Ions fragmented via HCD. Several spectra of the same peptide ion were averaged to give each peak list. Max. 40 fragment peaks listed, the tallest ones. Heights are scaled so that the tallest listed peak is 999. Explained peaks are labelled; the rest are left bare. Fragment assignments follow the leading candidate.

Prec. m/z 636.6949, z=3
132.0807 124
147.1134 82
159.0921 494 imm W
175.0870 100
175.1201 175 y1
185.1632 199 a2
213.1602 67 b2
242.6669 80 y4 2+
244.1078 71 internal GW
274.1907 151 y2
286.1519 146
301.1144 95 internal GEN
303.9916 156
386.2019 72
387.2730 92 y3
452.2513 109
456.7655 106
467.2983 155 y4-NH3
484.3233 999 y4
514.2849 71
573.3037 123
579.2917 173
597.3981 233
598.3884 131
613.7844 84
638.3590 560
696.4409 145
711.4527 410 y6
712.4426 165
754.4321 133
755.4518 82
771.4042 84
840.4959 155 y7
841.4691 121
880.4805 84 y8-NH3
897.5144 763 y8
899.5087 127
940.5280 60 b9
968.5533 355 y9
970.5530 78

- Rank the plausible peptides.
  VLKEGVAGWAGENLPLVR
Estimated confidence: confident

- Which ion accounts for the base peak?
  m/z 484.3233 is y4: the last 4 residues (PLVR), charge 1+.